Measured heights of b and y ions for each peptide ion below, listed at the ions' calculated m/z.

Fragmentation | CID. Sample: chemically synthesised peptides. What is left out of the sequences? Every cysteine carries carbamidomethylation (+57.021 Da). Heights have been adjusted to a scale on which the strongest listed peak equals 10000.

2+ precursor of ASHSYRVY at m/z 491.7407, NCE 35
182.081 : 400 y1 | 281.150 : 100 y2 | 296.135 : 600 b3 | 351.670 : 1000 b6^2 | 383.167 : 500 b4 | 401.204 : 2100 b7^2 | 412.706 : 10000 y6^2 | 437.251 : 300 y3 |
456.222 : 1400 y7^2 | 600.314 : 1300 y4 | 687.346 : 3401 y5 | 702.332 : 200 b6 | 801.400 : 200 b7 | 824.405 : 200 y6

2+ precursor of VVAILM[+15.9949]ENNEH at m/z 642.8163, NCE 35
199.144 : 1200 b2 | 270.181 : 2300 b3 | 285.119 : 400 y2 | 383.265 : 2700 b4 | 395.145 : 400 y6^2 | 399.162 : 1899 y3 | 451.687 : 1899 y7^2 | 496.349 : 2800 b5 |
508.229 : 1700 y8^2 | 513.205 : 2900 y4 | 543.748 : 7002 y9^2 | 593.282 : 1400 y10^2 | 772.427 : 2200 b7 | 789.283 : 7500 y6 | 886.470 : 2700 b8 | 902.367 : 10000 y7 |
1000.513 : 600 b9 | 1015.451 : 3201 y8 | 1086.488 : 4500 y9 | 1129.556 : 1300 b10

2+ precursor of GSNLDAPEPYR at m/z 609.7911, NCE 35
259.104 : 700 b3 | 331.169 : 200 y5^2 | 338.182 : 100 y2 | 372.188 : 2000 b4 | 424.201 : 300 y7^2 | 435.235 : 2400 y3 | 480.743 : 200 y8^2 | 487.215 : 1700 b5 |
537.764 : 800 y9^2 | 558.252 : 3601 b6 | 564.278 : 400 y4 | 581.280 : 300 y10^2 | 661.330 : 10000 y5 | 732.367 : 3999 y6 | 784.347 : 1300 b8 | 847.394 : 7700 y7 |
960.479 : 1000 y8 | 1044.463 : 300 b10

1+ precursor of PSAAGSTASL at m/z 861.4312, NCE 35
256.129 : 698 b3 | 290.171 : 698 y3 | 327.166 : 1860 b4 | 384.188 : 2559 b5 | 391.219 : 465 y4 | 471.220 : 4883 b6 | 535.272 : 3721 y6 | 572.267 : 3721 b7 |
606.309 : 5581 y7 | 643.305 : 10000 b8 | 677.346 : 5815 y8 | 730.337 : 8374 b9 | 764.378 : 930 y9

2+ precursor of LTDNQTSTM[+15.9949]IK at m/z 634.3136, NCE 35
215.139 : 1177 b2 | 260.197 : 1177 y2 | 330.166 : 784 b3 | 407.232 : 2157 y3 | 444.209 : 1765 b4 | 469.734 : 588 y8^2 | 508.280 : 4119 y4 | 527.248 : 1765 y9^2 |
572.267 : 3530 b5 | 577.772 : 3530 y10^2 | 595.312 : 7061 y5 | 673.315 : 980 b6 | 696.360 : 10000 y6 | 760.347 : 784 b7 | 824.418 : 2354 y7 | 938.461 : 2549 y8 |
1008.430 : 784 b9 | 1053.488 : 6665 y9 | 1121.514 : 1372 b10 | 1154.536 : 392 y10

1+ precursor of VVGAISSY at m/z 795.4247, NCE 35
256.166 : 600 b3 | 269.113 : 700 y2 | 327.203 : 2600 b4 | 356.145 : 1000 y3 | 440.287 : 10000 b5 | 469.229 : 2100 y4 | 527.319 : 2500 b6 | 540.266 : 500 y5 |
597.288 : 3601 y6 | 614.351 : 6001 b7 | 696.356 : 500 y7

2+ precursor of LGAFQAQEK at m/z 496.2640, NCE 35
147.113 : 700 y1 | 171.113 : 3301 b2 | 242.150 : 3799 b3 | 276.155 : 2700 y2 | 302.158 : 200 y5^2 | 375.693 : 1200 y6^2 | 389.218 : 1899 b4 | 404.214 : 2300 y3 |
411.211 : 4199 y7^2 | 439.722 : 1600 y8^2 | 475.251 : 8599 y4 | 517.277 : 2000 b5 | 588.314 : 1300 b6 | 603.310 : 10000 y5 | 716.373 : 1400 b7 | 750.378 : 10000 y6 |
821.415 : 7900 y7 | 845.415 : 2300 b8 | 878.437 : 6499 y8

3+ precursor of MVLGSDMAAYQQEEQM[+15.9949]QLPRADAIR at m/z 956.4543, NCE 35
344.200 : 312 b3 | 359.240 : 469 y3 | 399.733 : 1094 y7^2 | 401.222 : 156 b4 | 456.275 : 469 y8^2 | 488.254 : 156 b5 | 593.822 : 469 y10^2 | 603.281 : 469 b6 |
657.851 : 156 y11^2 | 722.372 : 781 y12^2 | 734.321 : 469 b7 | 786.894 : 1562 y13^2 | 805.358 : 625 b8 | 850.923 : 1719 y14^2 | 876.395 : 938 b9 | 996.484 : 7344 y16^2 |
1032.002 : 7812 y17^2 | 1039.459 : 625 b10 | 1067.521 : 6406 y18^2 | 1133.041 : 3125 y19^2 | 1167.517 : 312 b11 | 1190.555 : 3438 y20^2 | 1234.071 : 3125 y21^2 | 1255.061 : 625 b22^2 |
1262.581 : 9688 y22^2 | 1295.576 : 156 b12 | 1319.123 : 10000 y23^2 | 1347.122 : 156 b24^2 | 1368.658 : 469 y24^2

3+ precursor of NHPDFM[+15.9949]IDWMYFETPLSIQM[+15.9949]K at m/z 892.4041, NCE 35
268.149 : 185 y4^2 | 294.148 : 555 y2 | 311.665 : 555 y5^2 | 368.207 : 370 y6^2 | 379.650 : 370 b6^2 | 416.733 : 741 y7^2 | 422.207 : 1296 y3 | 436.192 : 370 b7^2 |
464.189 : 741 b4 | 467.257 : 926 y8^2 | 493.705 : 555 b8^2 | 535.291 : 1111 y4 | 586.745 : 1296 b9^2 | 605.313 : 1111 y10^2 | 611.257 : 555 b5 | 622.323 : 5000 y5 |
652.265 : 1666 b10^2 | 686.844 : 1296 y11^2 | 733.797 : 3889 b11^2 | 735.407 : 1482 y6 | 752.365 : 1296 y12^2 | 758.293 : 1111 b6 | 807.331 : 5186 b12^2 | 832.460 : 10000 y7 |
845.404 : 741 y13^2 | 871.853 : 8887 b13^2 | 902.918 : 555 y14^2 | 922.376 : 8521 b14^2 | 933.507 : 4260 y8 | 959.460 : 1111 y15^2 | 970.903 : 1111 b15^2 | 986.404 : 1296 b8 |
1027.445 : 6113 b16^2 | 1032.978 : 741 y16^2 | 1062.550 : 3147 y9 | 1070.961 : 2407 b17^2 | 1106.512 : 1111 y17^2 | 1127.503 : 3889 b18^2 | 1164.025 : 370 y18^2 | 1172.483 : 1852 b9 |
1191.532 : 3147 b19^2 | 1209.618 : 2037 y10 | 1212.552 : 1296 y19^2 | 1265.050 : 1666 b20^2 | 1281.081 : 370 y20^2 | 1303.523 : 1852 b10 | 1372.682 : 1296 y11 | 1466.587 : 1296 b11 |
1742.698 : 370 b13 | 1843.745 : 370 b14

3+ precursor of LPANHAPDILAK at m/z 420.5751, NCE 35
211.144 : 757 b2 | 267.145 : 1060 b5^2 | 302.664 : 3180 b6^2 | 328.703 : 3029 y6^2 | 331.234 : 152 y3 | 364.221 : 606 y7^2 | 408.704 : 606 b8^2 | 432.751 : 303 y8^2 |
444.318 : 606 y4 | 465.246 : 303 b9^2 | 489.772 : 303 y9^2 | 521.788 : 303 b10^2 | 525.291 : 3484 y10^2 | 533.283 : 1060 b5 | 557.306 : 303 b11^2 | 559.345 : 303 y5 |
573.817 : 10000 y11^2 | 604.320 : 757 b6 | 656.398 : 3787 y6 | 727.435 : 303 y7

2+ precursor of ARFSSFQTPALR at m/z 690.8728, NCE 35
228.146 : 1400 b2 | 288.203 : 400 y2 | 348.677 : 300 b6^2 | 359.240 : 200 y3 | 375.214 : 600 b3 | 412.706 : 100 b7^2 | 416.737 : 100 y7^2 | 456.293 : 5898 y4 |
462.246 : 600 b4 | 463.230 : 400 b8^2 | 503.769 : 200 y9^2 | 511.756 : 200 b9^2 | 547.275 : 500 b10^2 | 549.278 : 600 b5 | 557.341 : 3201 y5 | 577.304 : 400 y10^2 |
603.817 : 400 b11^2 | 655.354 : 1300 y11^2 | 685.399 : 800 y6 | 696.346 : 400 b6 | 824.405 : 3201 b7 | 832.468 : 3899 y7 | 919.500 : 3799 y8 | 925.453 : 6802 b8 |
1006.532 : 4900 y9 | 1022.505 : 200 b9 | 1093.542 : 3601 b10 | 1153.600 : 10000 y10 | 1206.627 : 8101 b11